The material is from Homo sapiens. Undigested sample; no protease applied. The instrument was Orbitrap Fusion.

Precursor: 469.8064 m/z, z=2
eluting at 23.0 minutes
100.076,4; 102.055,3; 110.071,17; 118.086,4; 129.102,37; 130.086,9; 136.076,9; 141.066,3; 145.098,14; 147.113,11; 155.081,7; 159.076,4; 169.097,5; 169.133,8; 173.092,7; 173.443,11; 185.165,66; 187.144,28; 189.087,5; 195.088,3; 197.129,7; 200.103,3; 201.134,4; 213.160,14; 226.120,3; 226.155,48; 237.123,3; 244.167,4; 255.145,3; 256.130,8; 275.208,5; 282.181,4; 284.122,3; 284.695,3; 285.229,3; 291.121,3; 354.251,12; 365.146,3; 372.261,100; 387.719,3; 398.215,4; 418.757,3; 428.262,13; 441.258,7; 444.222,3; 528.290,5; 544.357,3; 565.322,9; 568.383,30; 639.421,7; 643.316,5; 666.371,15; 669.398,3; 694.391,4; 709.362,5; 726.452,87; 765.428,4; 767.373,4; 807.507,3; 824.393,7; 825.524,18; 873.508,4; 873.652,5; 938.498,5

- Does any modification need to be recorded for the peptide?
  No, none to report.

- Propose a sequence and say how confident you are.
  {"IVSAPVPKK": 0.99}

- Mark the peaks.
  y3 = 372.261 | y7 = 726.452 | a2 = 185.165 | internal PK = 226.155 | y1-18 = 129.102 | y5 = 568.383 | y8 = 825.524 | b2 = 213.160 | y3-18 = 354.251 | y1 = 147.113 | y1-17 = 130.086 | internal PV-28 = 169.133 | internal SAP = 256.130 | y6 = 639.421 | internal PV = 197.129 | y2 = 275.208 | internal AP = 169.097 | internal SA = 159.076 | b3-18 = 282.181 | internal SA-18 = 141.066 | y5^2 = 284.695 | y8-18 = 807.507

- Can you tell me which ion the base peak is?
  The signal at m/z 372.261 corresponds to y3, namely the last 3 residues (PKK), charge 1+.

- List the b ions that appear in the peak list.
  b2.

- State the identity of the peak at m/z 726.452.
  Identity of m/z 726.452: y7 - the last 7 residues (SAPVPKK), charge 1+.

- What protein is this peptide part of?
  Small ribosomal subunit protein uS5 (RPS2, P15880), residues 204 to 212.